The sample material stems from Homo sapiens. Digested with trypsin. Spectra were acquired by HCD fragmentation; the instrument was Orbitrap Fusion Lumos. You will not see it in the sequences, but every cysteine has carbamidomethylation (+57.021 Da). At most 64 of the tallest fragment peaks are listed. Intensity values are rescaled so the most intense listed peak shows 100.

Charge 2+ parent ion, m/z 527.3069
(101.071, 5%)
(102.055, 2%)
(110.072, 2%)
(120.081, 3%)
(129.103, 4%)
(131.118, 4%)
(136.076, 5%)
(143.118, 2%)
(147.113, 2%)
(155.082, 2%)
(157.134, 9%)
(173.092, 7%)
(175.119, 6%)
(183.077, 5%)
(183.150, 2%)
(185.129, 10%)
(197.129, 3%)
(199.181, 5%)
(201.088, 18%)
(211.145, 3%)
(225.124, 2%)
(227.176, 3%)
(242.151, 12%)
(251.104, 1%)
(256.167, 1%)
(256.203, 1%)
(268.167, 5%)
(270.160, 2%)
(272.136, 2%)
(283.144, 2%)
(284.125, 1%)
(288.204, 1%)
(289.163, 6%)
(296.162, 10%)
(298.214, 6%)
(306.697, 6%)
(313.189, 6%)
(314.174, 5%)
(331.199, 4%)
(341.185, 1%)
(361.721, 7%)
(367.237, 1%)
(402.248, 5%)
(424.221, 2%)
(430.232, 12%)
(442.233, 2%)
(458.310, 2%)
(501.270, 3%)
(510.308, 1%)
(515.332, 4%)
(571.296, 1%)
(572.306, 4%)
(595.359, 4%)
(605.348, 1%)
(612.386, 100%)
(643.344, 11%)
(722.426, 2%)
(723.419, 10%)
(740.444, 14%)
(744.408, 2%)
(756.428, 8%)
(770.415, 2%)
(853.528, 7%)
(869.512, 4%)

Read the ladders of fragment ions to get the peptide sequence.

Precursor m/z 527.3069, charge 2+, neutral mass 1052.599 Da.

y ladder from the C-terminus, baseline water + proton = 19.018:
y1 175.119: +156.101 = R
y2 289.163: +114.044 = N
y3 402.248: +113.085 = L/I
y4 515.332: +113.084 = L/I
y5 612.386: +97.054 = P
y6 740.444: +128.058 = Q
y7 853.528: +113.084 = L/I
Mass difference, last y ion to MH+: 200.08 = tentatively A + E, order unknown

Reading the b ions from the N-terminus, with a proton (1.007) as the start:
b2 201.088: +200.081 = tentatively A + E, order unknown
b3 314.174: +113.086 = L/I
b4 442.233: +128.059 = Q

Reading, N- to C-terminus: [gap 200.081]LQPLLNR (unresolved stretches are given as masses). L = Leu or Ile.

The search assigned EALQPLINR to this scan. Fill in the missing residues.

- EA: calculated 200.080, observed 200.081
Peptide mass: 1052.598 Da (calculated).

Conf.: secure, 99%
Matched peaks:
612.386 → y5
201.088 → b2
740.444 → y6
242.151 → LQ internal
723.419 → y6-NH3
185.129 → AL internal
296.162 → b3-H2O
157.134 → AL-CO internal
173.092 → a2
853.528 → y7
313.189 → ALQ internal
289.163 → y2
175.119 → y1
306.697 → y5++
183.077 → b2-H2O
314.174 → b3
199.181 → LI-CO internal
101.071 → immonium Q
402.248 → y3
515.332 → y4
595.359 → y5-NH3
227.176 → LI internal
211.145 → PL internal
272.136 → y2-NH3
102.055 → a1
424.221 → b4-H2O
442.233 → b4
183.150 → PL-CO internal